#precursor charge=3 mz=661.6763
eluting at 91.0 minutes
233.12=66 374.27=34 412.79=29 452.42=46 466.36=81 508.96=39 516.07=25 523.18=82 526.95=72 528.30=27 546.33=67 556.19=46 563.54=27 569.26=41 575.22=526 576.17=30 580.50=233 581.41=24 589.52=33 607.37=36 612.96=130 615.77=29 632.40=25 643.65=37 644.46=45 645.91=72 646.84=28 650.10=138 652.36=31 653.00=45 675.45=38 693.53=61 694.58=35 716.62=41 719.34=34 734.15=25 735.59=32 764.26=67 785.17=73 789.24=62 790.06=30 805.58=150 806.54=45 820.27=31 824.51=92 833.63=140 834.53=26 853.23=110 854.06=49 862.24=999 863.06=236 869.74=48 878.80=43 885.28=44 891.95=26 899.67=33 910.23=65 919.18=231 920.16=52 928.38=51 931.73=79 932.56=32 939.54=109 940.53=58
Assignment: FIGPHLEHLDMFGDKVK (prob. 99%)
Molecular formula: C92H139N23O24S
Theoretical neutral mass: 1982.0084 Da
Precursor mass error: -0.7 ppm
Matched intensity: 57%
Organism: Staphylococcus aureus
Residues the ladder does not order: P4-H5, L6-H8, G13-D14, K15-K17
Annotation: 374.27 y3 | 546.33 y5 | 693.53 y6 | 824.51 y7 | 939.54 y8 | 526.95 y9(2+) | 716.62 y12(2+) | 833.63 y14(2+) | 862.24 y15(2+) | 575.22 y15(3+) | 612.96 y16(3+) | 466.36 b8(2+) | 523.18 b9(2+) | 580.50 b10(2+) | 805.58 b14(2+) | 675.45 y6-H2O | 853.23 y15-H2O(2+) | 694.58 y6 iso1 | 940.53 y8 iso1

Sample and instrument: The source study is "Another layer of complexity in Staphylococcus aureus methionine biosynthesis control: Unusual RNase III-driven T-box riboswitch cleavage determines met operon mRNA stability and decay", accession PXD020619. Taxonomy: Staphylococcus aureus subsp. aureus str. Newman. Cleaved with trypsin. Fragmentation | CID. The fragment scans are low resolution (about ±0.5 m/z).